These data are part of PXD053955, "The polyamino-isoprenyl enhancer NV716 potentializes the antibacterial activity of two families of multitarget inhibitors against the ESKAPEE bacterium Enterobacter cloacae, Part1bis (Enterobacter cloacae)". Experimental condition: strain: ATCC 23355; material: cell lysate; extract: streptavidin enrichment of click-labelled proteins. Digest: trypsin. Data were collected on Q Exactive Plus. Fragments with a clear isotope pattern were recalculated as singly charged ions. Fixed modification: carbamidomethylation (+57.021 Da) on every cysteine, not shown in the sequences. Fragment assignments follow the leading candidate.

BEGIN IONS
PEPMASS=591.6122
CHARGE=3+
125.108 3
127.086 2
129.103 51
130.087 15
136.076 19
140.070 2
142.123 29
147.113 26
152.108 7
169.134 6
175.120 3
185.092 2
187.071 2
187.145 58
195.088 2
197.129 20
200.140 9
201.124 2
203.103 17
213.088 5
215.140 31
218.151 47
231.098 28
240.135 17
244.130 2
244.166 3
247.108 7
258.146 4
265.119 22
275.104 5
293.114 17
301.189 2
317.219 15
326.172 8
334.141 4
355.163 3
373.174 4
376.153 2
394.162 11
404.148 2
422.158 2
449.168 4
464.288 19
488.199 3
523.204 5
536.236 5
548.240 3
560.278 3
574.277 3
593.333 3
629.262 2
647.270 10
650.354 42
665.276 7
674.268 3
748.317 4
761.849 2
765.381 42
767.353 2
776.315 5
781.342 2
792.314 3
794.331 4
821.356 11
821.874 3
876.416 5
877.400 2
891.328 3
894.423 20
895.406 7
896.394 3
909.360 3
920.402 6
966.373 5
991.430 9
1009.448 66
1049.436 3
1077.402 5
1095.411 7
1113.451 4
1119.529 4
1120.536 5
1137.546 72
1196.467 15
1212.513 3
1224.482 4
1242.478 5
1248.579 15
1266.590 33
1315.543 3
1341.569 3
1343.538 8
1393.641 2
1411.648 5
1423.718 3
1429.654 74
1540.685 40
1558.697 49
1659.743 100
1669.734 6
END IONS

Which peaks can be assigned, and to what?
147.113 y1 +K | 218.151 y2 +A | 317.219 y3 +V | 464.288 y4 +F | 593.333 y5 +E | 650.354 y6 +G | 765.381 y7 +N[Deamidated] | 894.423 y8 +E | 1009.448 y9 +D | 1137.546 y10 +K | 1266.590 y11 +E | 1429.654 y12 +Y | 1558.697 y13 +E | 1659.743 y14 +T | 215.140 b2 +IT | 129.103 y1-18 | 130.087 y1-17 | 200.140 y2-18 | 201.124 y2-17 | 876.416 y8-18 | 877.400 y8-17 | 1119.529 y10-18 | 1248.579 y11-18 | 1411.648 y12-18 | 1540.685 y13-18 | 197.129 b2-18 | 326.172 b3-18 | 991.430 b8-17 | 187.145 a2 | 187.071 internal GE | 203.103 internal TE-28 | 213.088 internal TE-18 | 231.098 internal TE | 240.135 internal EK-18 | 244.130 internal KD | 258.146 internal EK | 265.119 internal EY-28 | 275.104 internal EY-18 | 293.114 internal EY | 334.141 internal GEF | 355.163 internal EKD-18 | 373.174 internal EKD | 376.153 internal TEY-18 | 394.162 internal TEY | 404.148 internal EYE-18 | 422.158 internal EYE | 449.168 internal N[Deamidated]GEF | 488.199 internal KDEN[Deamidated] | 523.204 internal TEYE | 536.236 internal YEKD | 136.076 Y immonium | 1120.536 y10-18 13C

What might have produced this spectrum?
ITEYEKDEN[Deamidated]GEFVAK
Match confidence: 0.99

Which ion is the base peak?
The m/z 1659.743 peak is y14, meaning the last 14 residues (TEYEKDENGEFVAK), charge 1+.

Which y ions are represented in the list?
y1, y2, y3, y4, y5, y6, y7, y8, y9, y10, y11, y12, y13 and y14.

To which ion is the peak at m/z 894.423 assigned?
m/z 894.423, ion y8, the last 8 residues (ENGEFVAK), charge 1+.

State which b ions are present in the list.
b2.